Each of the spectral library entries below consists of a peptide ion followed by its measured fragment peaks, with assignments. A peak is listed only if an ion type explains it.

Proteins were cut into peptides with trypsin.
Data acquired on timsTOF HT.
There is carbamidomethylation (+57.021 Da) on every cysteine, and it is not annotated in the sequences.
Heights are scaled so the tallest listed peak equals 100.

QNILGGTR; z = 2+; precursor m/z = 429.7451
> m/z 225.10 intensité 3 = b2-H2O
> m/z 226.08 intensité 1 = b2-NH3
> m/z 243.11 intensité 2 = b2
> m/z 259.14 intensité 1 = y2-NH3
> m/z 316.16 intensité 2 = y3-NH3
> m/z 333.19 intensité 5 = y3
> m/z 338.18 intensité 3 = b3-H2O
> m/z 339.17 intensité 6 = b3-NH3
> m/z 356.19 intensité 3 = b3
> m/z 372.20 intensité 1 = y4-H2O
> m/z 373.18 intensité 8 = y4-NH3
> m/z 390.21 intensité 86 = y4
> m/z 451.27 intensité 2 = b4-H2O
> m/z 486.27 intensité 4 = y5-NH3
> m/z 503.29 intensité 100 = y5
> m/z 508.29 intensité 1 = b5-H2O
> m/z 599.35 intensité 2 = y6-NH3
> m/z 616.38 intensité 49 = y6
> m/z 713.40 intensité 4 = y7-NH3
> m/z 730.42 intensité 26 = y7
P(correct): 0.99

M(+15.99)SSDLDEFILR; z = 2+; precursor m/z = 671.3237
> m/z 419.12 intensité 11 = b4-H2O
> m/z 548.35 intensité 14 = y4
> m/z 588.80 intensité 14 = y10-H2O^2
> m/z 639.32 intensité 10 = parent-CH4SO^2
> m/z 677.40 intensité 29 = y5
> m/z 792.42 intensité 68 = y6
> m/z 888.47 intensité 8 = y7-NH3
> m/z 905.51 intensité 43 = y7
> m/z 1020.53 intensité 47 = y8
> m/z 1107.57 intensité 20 = y9
> m/z 1194.60 intensité 21 = y10
> m/z 1341.63 intensité 100 = parent
P(correct): 0.99

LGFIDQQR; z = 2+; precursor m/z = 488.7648
> m/z 318.18 intensité 6 = b3
> m/z 414.21 intensité 5 = y3-NH3
> m/z 431.24 intensité 30 = y3
> m/z 431.27 intensité 5 = b4
> m/z 529.24 intensité 5 = y4-NH3
> m/z 546.26 intensité 100 = y4
> m/z 659.35 intensité 87 = y5
> m/z 806.42 intensité 38 = y6
> m/z 863.43 intensité 57 = y7
P(correct): 0.99

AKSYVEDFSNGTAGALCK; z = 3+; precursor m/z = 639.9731
> m/z 307.15 intensité 28 = y2
> m/z 548.30 intensité 86 = y5
> m/z 619.33 intensité 100 = y6
> m/z 633.97 intensité 43 = parent-H2O^3
> m/z 634.29 intensité 13 = parent-NH3^3
> m/z 678.35 intensité 12 = b6
> m/z 720.38 intensité 17 = y7
> m/z 777.39 intensité 47 = y8
> m/z 793.37 intensité 30 = b7
> m/z 891.43 intensité 22 = y9
> m/z 940.45 intensité 18 = b8
> m/z 960.44 intensité 24 = y10-H2O
> m/z 978.47 intensité 15 = y10
> m/z 1027.48 intensité 13 = b9
P(correct): 0.99

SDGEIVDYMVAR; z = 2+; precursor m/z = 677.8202
> m/z 345.23 intensité 5 = y3
> m/z 361.14 intensité 7 = a4
> m/z 371.11 intensité 6 = b4-H2O
> m/z 389.13 intensité 25 = b4
> m/z 476.26 intensité 18 = y4
> m/z 502.21 intensité 25 = b5
> m/z 601.28 intensité 8 = b6
> m/z 639.33 intensité 28 = y5
> m/z 754.35 intensité 76 = y6
> m/z 853.42 intensité 100 = y7
> m/z 966.51 intensité 50 = y8
> m/z 1095.54 intensité 8 = y9
P(correct): 0.99